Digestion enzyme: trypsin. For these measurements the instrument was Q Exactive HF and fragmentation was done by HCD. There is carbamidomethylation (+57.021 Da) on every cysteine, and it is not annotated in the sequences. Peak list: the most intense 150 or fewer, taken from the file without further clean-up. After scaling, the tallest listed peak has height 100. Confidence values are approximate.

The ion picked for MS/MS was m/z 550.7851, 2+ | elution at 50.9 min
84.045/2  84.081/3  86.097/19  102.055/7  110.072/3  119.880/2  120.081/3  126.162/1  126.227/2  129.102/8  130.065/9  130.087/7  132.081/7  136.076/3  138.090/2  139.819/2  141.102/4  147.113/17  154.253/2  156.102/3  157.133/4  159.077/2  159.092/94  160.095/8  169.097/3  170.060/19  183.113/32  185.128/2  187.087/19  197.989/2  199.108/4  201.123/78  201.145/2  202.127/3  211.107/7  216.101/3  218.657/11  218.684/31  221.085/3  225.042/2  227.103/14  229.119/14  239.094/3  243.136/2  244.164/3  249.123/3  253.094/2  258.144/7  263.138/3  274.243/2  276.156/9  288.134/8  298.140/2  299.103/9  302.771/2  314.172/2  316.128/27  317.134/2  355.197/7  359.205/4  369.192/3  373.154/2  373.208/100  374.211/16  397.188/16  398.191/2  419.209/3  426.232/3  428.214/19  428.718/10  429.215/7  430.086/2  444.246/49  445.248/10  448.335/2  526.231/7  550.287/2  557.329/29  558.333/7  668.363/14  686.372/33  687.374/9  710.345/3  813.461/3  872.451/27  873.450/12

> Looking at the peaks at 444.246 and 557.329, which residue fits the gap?
Spacing 113.083 -> leucine or isoleucine (L/I), residue mass 113.084.

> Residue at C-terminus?
K, lysine.

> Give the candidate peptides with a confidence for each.
EVWEIAPEK [confident, 99%]

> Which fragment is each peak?
imm. E-H2O (84.045), imm. K-NH3 (84.081), imm. L/I (86.097), a1 (102.055), y1-H2O (129.102), y1-NH3 (130.087), internal AP-CO (141.102), y1 (147.113), internal IA-CO (157.133), imm. W (159.092), imm. W isotope (160.095), internal AP (169.097), internal IA (185.128), internal PE-CO (199.108), a2 (201.123), a2 isotope (202.127), b2-H2O (211.107), internal PE (227.103), b2 (229.119), internal EI (243.136), y2-H2O (258.144), y2 (276.156), internal WE-CO (288.134), internal APE (298.140), internal EIA (314.172), internal WE (316.128), internal WE isotope (317.134), y3-H2O (355.197), y3 (373.208), y3 isotope (374.211), b3-H2O (397.188), b3-H2O isotope (398.191), y4-H2O (426.232), y7-NH3++ (428.214), y7-NH3++ isotope (428.718), internal WEI (429.215), y4 (444.246), y4 isotope (445.248), b4-H2O (526.231), y5 (557.329), y5 isotope (558.333), y6-H2O (668.363), y6 (686.372), y6 isotope (687.374), b6-H2O (710.345), y7 (872.451), y7 isotope (873.450)

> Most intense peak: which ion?
m/z 373.208 corresponds to y3, i.e. the last 3 residues (PEK), charge 1+.